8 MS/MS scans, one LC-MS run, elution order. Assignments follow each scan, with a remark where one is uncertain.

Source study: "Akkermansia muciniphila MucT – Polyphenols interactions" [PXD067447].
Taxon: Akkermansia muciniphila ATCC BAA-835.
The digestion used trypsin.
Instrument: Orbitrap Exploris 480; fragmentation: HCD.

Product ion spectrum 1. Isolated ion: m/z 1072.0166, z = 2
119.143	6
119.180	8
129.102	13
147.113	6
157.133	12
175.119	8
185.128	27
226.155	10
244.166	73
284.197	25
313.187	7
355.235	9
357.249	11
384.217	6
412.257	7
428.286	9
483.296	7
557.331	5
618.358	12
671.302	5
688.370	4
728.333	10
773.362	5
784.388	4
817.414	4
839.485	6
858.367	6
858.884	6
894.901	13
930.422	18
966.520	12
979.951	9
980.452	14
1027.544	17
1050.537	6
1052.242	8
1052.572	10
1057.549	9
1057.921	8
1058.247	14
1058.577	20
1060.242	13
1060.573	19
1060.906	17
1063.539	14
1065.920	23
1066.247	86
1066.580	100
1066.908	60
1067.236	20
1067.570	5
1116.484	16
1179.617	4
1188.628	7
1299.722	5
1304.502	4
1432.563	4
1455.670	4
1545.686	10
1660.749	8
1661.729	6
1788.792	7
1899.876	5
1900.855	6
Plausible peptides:
* ALVAGADCKCGE[Dehydrated]P[Oxidation]LEMEALPK (good)
PTMs: dehydration on E12 and oxidation on P13
Bonds covered: 13 of 20
Organism: Akkermansia muciniphila
Annotated peaks:
119.143	6	n/a
119.180	8	n/a
129.102	13	y1-H2O
147.113	6	y1
157.133	12	a2
175.119	8	n/a
185.128	27	b2
226.155	10	y2-H2O
244.166	73	y2
284.197	25	b3
313.187	7	n/a
355.235	9	b4
357.249	11	y3
384.217	6	n/a
412.257	7	b5
428.286	9	y4
483.296	7	b6
557.331	5	y5
618.358	12	n/a
671.302	5	n/a
688.370	4	y6
728.333	10	b15++
773.362	5	y14++
784.388	4	n/a
817.414	4	y7
839.485	6	n/a
858.367	6	b17++
858.884	6	n/a
894.901	13	y17++
930.422	18	y18++
966.520	12	n/a
979.951	9	y19++
980.452	14	y19++ M+1
1027.544	17	n/a
1050.537	6	n/a
1052.242	8	n/a
1052.572	10	n/a
1057.549	9	n/a
1057.921	8	n/a
1058.247	14	n/a
1058.577	20	n/a
1060.242	13	n/a
1060.573	19	n/a
1060.906	17	n/a
1063.539	14	n/a
1065.920	23	n/a
1066.247	86	n/a
1066.580	100	n/a
1066.908	60	n/a
1067.236	20	n/a
1067.570	5	n/a
1116.484	16	n/a
1179.617	4	n/a
1188.628	7	n/a
1299.722	5	n/a
1304.502	4	n/a
1432.563	4	n/a
1455.670	4	b15
1545.686	10	n/a
1660.749	8	y15
1661.729	6	n/a
1788.792	7	y17
1899.876	5	b19
1900.855	6	n/a

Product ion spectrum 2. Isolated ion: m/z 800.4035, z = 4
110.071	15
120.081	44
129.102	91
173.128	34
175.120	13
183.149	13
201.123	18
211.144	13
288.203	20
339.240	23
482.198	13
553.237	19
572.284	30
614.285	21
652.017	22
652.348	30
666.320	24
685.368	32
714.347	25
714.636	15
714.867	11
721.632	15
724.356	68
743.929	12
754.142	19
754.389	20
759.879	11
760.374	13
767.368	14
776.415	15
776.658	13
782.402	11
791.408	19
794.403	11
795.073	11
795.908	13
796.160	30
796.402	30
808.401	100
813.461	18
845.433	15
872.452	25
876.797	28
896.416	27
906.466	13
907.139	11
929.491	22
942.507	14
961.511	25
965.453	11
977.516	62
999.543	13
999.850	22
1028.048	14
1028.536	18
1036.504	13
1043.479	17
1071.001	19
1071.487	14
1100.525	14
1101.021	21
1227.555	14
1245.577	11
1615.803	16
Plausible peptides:
* ADGTHAITEFTTPLKPAPC[Propionamide]SFEKIYFSR (fair)
Annotated peaks:
110.071	15	immonium H
120.081	44	immonium F
129.102	91	n/a
173.128	34	n/a
175.120	13	y1
183.149	13	int(PL-CO)
201.123	18	n/a
211.144	13	int(PL)
288.203	20	n/a
339.240	23	int(PLK)
482.198	13	b5
553.237	19	b6
572.284	30	y4
614.285	21	b12-H2O++
652.017	22	y16+++
652.348	30	y16+++ M+1
666.320	24	b7
685.368	32	y5
714.347	25	n/a
714.636	15	n/a
714.867	11	n/a
721.632	15	n/a
724.356	68	y11++
743.929	12	n/a
754.142	19	n/a
754.389	20	n/a
759.879	11	y12++
760.374	13	y12++ M+1
767.368	14	b8
776.415	15	n/a
776.658	13	n/a
782.402	11	n/a
791.408	19	n/a
794.403	11	n/a
795.073	11	n/a
795.908	13	prec-H2O++++
796.160	30	prec-NH3++++
796.402	30	n/a
808.401	100	y13++
813.461	18	y6
845.433	15	n/a
872.452	25	y14++
876.797	28	n/a
896.416	27	b9
906.466	13	y23+++
907.139	11	n/a
929.491	22	n/a
942.507	14	y7
961.511	25	n/a
965.453	11	n/a
977.516	62	y16++
999.543	13	n/a
999.850	22	n/a
1028.048	14	y17++
1028.536	18	n/a
1036.504	13	n/a
1043.479	17	b10
1071.001	19	n/a
1071.487	14	n/a
1100.525	14	n/a
1101.021	21	n/a
1227.555	14	b12-H2O
1245.577	11	b12
1615.803	16	y13

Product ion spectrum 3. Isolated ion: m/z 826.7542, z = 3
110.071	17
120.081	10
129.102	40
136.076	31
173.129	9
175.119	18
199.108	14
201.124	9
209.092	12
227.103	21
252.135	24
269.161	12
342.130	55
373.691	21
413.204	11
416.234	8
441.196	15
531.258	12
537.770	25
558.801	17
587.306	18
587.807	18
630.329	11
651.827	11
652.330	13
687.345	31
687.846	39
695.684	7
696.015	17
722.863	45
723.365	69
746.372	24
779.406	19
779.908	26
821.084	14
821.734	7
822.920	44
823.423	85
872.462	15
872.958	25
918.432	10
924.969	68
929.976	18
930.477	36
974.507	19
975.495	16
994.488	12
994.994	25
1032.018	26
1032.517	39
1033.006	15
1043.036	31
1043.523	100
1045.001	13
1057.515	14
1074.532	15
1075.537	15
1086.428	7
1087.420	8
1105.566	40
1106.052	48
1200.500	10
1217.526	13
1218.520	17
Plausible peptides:
* [Delta:H(2)C(2)]-NKFDVPATVLTIEYDPNRTCR (speculative)
Annotated peaks:
110.071	17	n/a
120.081	10	immonium F
129.102	40	n/a
136.076	31	immonium Y
173.129	9	n/a
175.119	18	y1
199.108	14	n/a
201.124	9	n/a
209.092	12	n/a
227.103	21	n/a
252.135	24	b2-NH3
269.161	12	b2
342.130	55	n/a
373.691	21	y6++
413.204	11	n/a
416.234	8	b3
441.196	15	n/a
531.258	12	b4
537.770	25	n/a
558.801	17	n/a
587.306	18	n/a
587.807	18	n/a
630.329	11	b5
651.827	11	n/a
652.330	13	n/a
687.345	31	n/a
687.846	39	n/a
695.684	7	n/a
696.015	17	n/a
722.863	45	n/a
723.365	69	n/a
746.372	24	y6
779.406	19	n/a
779.908	26	n/a
821.084	14	prec-NH3+++
821.734	7	n/a
822.920	44	n/a
823.423	85	n/a
872.462	15	n/a
872.958	25	n/a
918.432	10	n/a
924.969	68	y16++
929.976	18	n/a
930.477	36	n/a
974.507	19	y17++
975.495	16	n/a
994.488	12	n/a
994.994	25	n/a
1032.018	26	y18++
1032.517	39	y18++ M+1
1033.006	15	n/a
1043.036	31	n/a
1043.523	100	n/a
1045.001	13	n/a
1057.515	14	n/a
1074.532	15	n/a
1075.537	15	n/a
1086.428	7	n/a
1087.420	8	n/a
1105.566	40	y19++
1106.052	48	n/a
1200.500	10	n/a
1217.526	13	n/a
1218.520	17	n/a

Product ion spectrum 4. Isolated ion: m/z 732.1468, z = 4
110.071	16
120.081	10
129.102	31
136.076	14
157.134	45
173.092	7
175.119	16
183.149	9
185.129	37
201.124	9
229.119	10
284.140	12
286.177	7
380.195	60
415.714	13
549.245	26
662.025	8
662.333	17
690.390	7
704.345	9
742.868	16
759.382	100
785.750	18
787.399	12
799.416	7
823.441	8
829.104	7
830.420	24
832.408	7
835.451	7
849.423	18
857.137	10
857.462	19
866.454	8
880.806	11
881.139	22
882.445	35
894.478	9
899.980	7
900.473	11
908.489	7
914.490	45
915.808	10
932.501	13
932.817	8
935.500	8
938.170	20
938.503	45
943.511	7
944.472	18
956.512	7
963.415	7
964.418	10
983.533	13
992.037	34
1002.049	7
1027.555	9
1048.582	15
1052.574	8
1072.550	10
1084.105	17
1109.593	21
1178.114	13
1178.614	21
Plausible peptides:
* LATATIHNTTAVKRLFDEIAPLC[Propionamide]AER (fair)
Annotated peaks:
110.071	16	immonium H
120.081	10	immonium F
129.102	31	n/a
136.076	14	n/a
157.134	45	a2
173.092	7	int(AT)
175.119	16	y1
183.149	9	n/a
185.129	37	b2
201.124	9	n/a
229.119	10	n/a
284.140	12	n/a
286.177	7	b3
380.195	60	y6++
415.714	13	y7++
549.245	26	y4
662.025	8	n/a
662.333	17	y5
690.390	7	b7-H2O
704.345	9	n/a
742.868	16	n/a
759.382	100	y6
785.750	18	y20+++
787.399	12	n/a
799.416	7	n/a
823.441	8	y21+++
829.104	7	n/a
830.420	24	y7
832.408	7	n/a
835.451	7	n/a
849.423	18	n/a
857.137	10	y22+++
857.462	19	y14-H2O++
866.454	8	y14++
880.806	11	y23+++
881.139	22	y23+++ M+1
882.445	35	n/a
894.478	9	n/a
899.980	7	n/a
900.473	11	n/a
908.489	7	n/a
914.490	45	y24+++
915.808	10	n/a
932.501	13	n/a
932.817	8	n/a
935.500	8	n/a
938.170	20	y25+++
938.503	45	y25+++ M+1
943.511	7	y8
944.472	18	n/a
956.512	7	n/a
963.415	7	n/a
964.418	10	n/a
983.533	13	b18-NH3++
992.037	34	b18++
1002.049	7	y17++
1027.555	9	n/a
1048.582	15	b19++
1052.574	8	y18++
1072.550	10	y9
1084.105	17	b20++
1109.593	21	y19++
1178.114	13	y20++
1178.614	21	y20++ M+1

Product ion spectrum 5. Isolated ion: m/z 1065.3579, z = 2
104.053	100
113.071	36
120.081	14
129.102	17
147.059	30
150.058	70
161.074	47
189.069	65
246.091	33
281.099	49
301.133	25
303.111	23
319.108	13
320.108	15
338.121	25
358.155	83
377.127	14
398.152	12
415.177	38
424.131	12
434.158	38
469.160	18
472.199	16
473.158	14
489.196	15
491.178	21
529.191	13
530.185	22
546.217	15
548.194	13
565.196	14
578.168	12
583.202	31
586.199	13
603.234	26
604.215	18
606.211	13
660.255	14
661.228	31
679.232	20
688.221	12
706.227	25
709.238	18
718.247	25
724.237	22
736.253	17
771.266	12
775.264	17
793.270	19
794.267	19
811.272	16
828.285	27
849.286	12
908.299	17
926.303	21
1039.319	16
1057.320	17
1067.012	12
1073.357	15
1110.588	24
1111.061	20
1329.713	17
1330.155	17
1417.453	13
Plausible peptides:
* SC[Propionamide]SCGSGASDMGGMGGMGGMGMM (fair)
Annotated peaks:
104.053	100	immonium M
113.071	36	n/a
120.081	14	n/a
129.102	17	n/a
147.059	30	n/a
150.058	70	y1
161.074	47	n/a
189.069	65	n/a
246.091	33	int(MGG)
281.099	49	y2
301.133	25	n/a
303.111	23	int(GGMG)
319.108	13	n/a
320.108	15	y3-H2O
338.121	25	y3
358.155	83	n/a
377.127	14	n/a
398.152	12	n/a
415.177	38	n/a
424.131	12	n/a
434.158	38	n/a
469.160	18	y4
472.199	16	n/a
473.158	14	n/a
489.196	15	n/a
491.178	21	n/a
529.191	13	n/a
530.185	22	n/a
546.217	15	n/a
548.194	13	n/a
565.196	14	n/a
578.168	12	b6-H2O
583.202	31	y6
586.199	13	n/a
603.234	26	n/a
604.215	18	n/a
606.211	13	n/a
660.255	14	n/a
661.228	31	n/a
679.232	20	n/a
688.221	12	n/a
706.227	25	b8-H2O
709.238	18	n/a
718.247	25	n/a
724.237	22	b8
736.253	17	n/a
771.266	12	y8
775.264	17	n/a
793.270	19	n/a
794.267	19	n/a
811.272	16	b9
828.285	27	y9
849.286	12	n/a
908.299	17	n/a
926.303	21	b10
1039.319	16	b11-H2O
1057.320	17	n/a
1067.012	12	n/a
1073.357	15	y12
1110.588	24	n/a
1111.061	20	n/a
1329.713	17	n/a
1330.155	17	n/a
1417.453	13	n/a

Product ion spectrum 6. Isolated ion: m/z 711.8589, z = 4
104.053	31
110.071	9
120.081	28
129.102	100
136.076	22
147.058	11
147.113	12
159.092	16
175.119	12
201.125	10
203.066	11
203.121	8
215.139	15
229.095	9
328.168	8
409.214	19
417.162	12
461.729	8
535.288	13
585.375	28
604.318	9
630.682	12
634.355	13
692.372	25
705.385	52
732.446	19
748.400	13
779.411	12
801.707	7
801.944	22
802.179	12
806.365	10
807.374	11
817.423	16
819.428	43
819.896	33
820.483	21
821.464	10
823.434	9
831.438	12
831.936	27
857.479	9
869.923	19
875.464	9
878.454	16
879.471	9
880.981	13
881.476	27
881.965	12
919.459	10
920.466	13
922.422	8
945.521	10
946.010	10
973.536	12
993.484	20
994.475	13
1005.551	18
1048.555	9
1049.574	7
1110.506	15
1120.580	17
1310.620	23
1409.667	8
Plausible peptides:
* KGSYVVNC[Propionamide]AITPMVSLCEWPYEKR (tentative)
Annotated peaks:
104.053	31	immonium M
110.071	9	n/a
120.081	28	n/a
129.102	100	n/a
136.076	22	immonium Y
147.058	11	n/a
147.113	12	n/a
159.092	16	immonium W
175.119	12	y1
201.125	10	n/a
203.066	11	n/a
203.121	8	n/a
215.139	15	n/a
229.095	9	n/a
328.168	8	int(PMV)
409.214	19	n/a
417.162	12	n/a
461.729	8	b8++
535.288	13	b5
585.375	28	n/a
604.318	9	b11++
630.682	12	n/a
634.355	13	b6
692.372	25	y5
705.385	52	n/a
732.446	19	n/a
748.400	13	b7
779.411	12	n/a
801.707	7	n/a
801.944	22	n/a
802.179	12	n/a
806.365	10	n/a
807.374	11	n/a
817.423	16	n/a
819.428	43	n/a
819.896	33	n/a
820.483	21	n/a
821.464	10	n/a
823.434	9	n/a
831.438	12	n/a
831.936	27	n/a
857.479	9	n/a
869.923	19	y14++
875.464	9	n/a
878.454	16	y6
879.471	9	n/a
880.981	13	n/a
881.476	27	n/a
881.965	12	n/a
919.459	10	b17++
920.466	13	n/a
922.422	8	n/a
945.521	10	n/a
946.010	10	n/a
973.536	12	n/a
993.484	20	b9
994.475	13	n/a
1005.551	18	n/a
1048.555	9	n/a
1049.574	7	n/a
1110.506	15	y8
1120.580	17	n/a
1310.620	23	y10
1409.667	8	n/a

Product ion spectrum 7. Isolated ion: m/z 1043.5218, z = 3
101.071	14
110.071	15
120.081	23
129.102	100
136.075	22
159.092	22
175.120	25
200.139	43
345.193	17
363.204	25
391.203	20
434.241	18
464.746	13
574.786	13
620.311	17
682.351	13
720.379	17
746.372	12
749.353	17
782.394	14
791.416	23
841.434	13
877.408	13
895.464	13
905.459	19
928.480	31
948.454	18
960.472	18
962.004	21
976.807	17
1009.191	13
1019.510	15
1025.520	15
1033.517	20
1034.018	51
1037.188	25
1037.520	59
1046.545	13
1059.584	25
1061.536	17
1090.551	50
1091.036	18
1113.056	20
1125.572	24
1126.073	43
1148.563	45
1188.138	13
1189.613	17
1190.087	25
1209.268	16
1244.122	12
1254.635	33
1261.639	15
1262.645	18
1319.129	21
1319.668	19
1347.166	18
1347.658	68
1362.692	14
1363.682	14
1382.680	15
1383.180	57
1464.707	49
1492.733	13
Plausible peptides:
* AKYAGEEQALFEN[Deamidated]LAETLGYHANKTAMR with an M+1 precursor (tentative)
* AKYAGEEQALFENLAETLGYHANKTAMR with an M+2 precursor (speculative)
Organism: Akkermansia muciniphila
Annotated peaks under the best match:
101.071	14	immonium Q
110.071	15	immonium H
120.081	23	immonium F
129.102	100	n/a
136.075	22	immonium Y
159.092	22	n/a
175.120	25	y1
200.139	43	b2
345.193	17	b3-H2O
363.204	25	b3
391.203	20	n/a
434.241	18	b4
464.746	13	y8++
574.786	13	y10++
620.311	17	b6
682.351	13	n/a
720.379	17	y6
746.372	12	y13++
749.353	17	b7
782.394	14	n/a
791.416	23	y7
841.434	13	n/a
877.408	13	b8
895.464	13	n/a
905.459	19	n/a
928.480	31	y8
948.454	18	b9
960.472	18	y17++
962.004	21	n/a
976.807	17	y26+++
1009.191	13	n/a
1019.510	15	n/a
1025.520	15	n/a
1033.517	20	n/a
1034.018	51	y18++
1037.188	25	prec-H2O+++
1037.520	59	prec-NH3+++
1046.545	13	n/a
1059.584	25	n/a
1061.536	17	b10
1090.551	50	y19++
1091.036	18	n/a
1113.056	20	n/a
1125.572	24	n/a
1126.073	43	y20++
1148.563	45	y10
1188.138	13	n/a
1189.613	17	n/a
1190.087	25	y21++
1209.268	16	n/a
1244.122	12	n/a
1254.635	33	y22++
1261.639	15	y11
1262.645	18	y11 M+1
1319.129	21	y23++
1319.668	19	n/a
1347.166	18	n/a
1347.658	68	y24++
1362.692	14	y12
1363.682	14	n/a
1382.680	15	n/a
1383.180	57	y25++
1464.707	49	y26++
1492.733	13	n/a

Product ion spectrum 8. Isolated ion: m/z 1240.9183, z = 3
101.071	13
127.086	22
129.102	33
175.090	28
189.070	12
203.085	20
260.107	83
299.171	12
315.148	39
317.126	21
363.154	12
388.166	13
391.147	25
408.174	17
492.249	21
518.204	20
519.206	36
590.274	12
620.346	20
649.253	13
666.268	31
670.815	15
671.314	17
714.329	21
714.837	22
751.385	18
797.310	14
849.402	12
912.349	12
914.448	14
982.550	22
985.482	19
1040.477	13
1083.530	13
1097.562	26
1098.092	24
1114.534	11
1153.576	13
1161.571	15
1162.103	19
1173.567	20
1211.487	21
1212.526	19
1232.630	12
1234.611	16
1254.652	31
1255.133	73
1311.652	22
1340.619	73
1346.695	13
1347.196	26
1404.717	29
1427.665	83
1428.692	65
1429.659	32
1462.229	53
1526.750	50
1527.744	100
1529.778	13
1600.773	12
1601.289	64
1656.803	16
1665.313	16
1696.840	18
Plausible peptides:
* AMGMQFMDDAIWQ[Deamidated]KLQQGIVSPEEAYMKCIEK with an M+1 precursor (fair)
* AMGMQFMDDAIWQKLQQ[Deamidated]GIVSPEEAYMKCIEK with an M+1 precursor (speculative)
* AMGMQFMDDAIWQKLQ[Deamidated]QGIVSPEEAYMKCIEK with an M+1 precursor (speculative)
Organism: Akkermansia muciniphila
Annotated peaks under the best match:
101.071	13	immonium Q
127.086	22	n/a
129.102	33	y1-H2O
175.090	28	a2
189.070	12	int(MG)
203.085	20	b2
260.107	83	b3
299.171	12	int(QGI)
315.148	39	n/a
317.126	21	int(GMQ)
363.154	12	a4
388.166	13	n/a
391.147	25	b4
408.174	17	n/a
492.249	21	y4
518.204	20	n/a
519.206	36	b5
590.274	12	n/a
620.346	20	y5
649.253	13	b6-NH3
666.268	31	b6
670.815	15	y11++
671.314	17	y11++ M+1
714.329	21	y12++
714.837	22	n/a
751.385	18	y6
797.310	14	b7
849.402	12	n/a
912.349	12	b8
914.448	14	y7
982.550	22	n/a
985.482	19	y8
1040.477	13	n/a
1083.530	13	n/a
1097.562	26	y19++
1098.092	24	n/a
1114.534	11	y9
1153.576	13	y20-NH3++
1161.571	15	n/a
1162.103	19	y20++
1173.567	20	n/a
1211.487	21	b11
1212.526	19	n/a
1232.630	12	n/a
1234.611	16	n/a
1254.652	31	n/a
1255.133	73	y21++
1311.652	22	y22++
1340.619	73	y11
1346.695	13	n/a
1347.196	26	y23++
1404.717	29	y24++
1427.665	83	y12
1428.692	65	n/a
1429.659	32	n/a
1462.229	53	y25++
1526.750	50	y13
1527.744	100	y26++
1529.778	13	n/a
1600.773	12	n/a
1601.289	64	y27++
1656.803	16	y28-NH3++
1665.313	16	y28++
1696.840	18	y15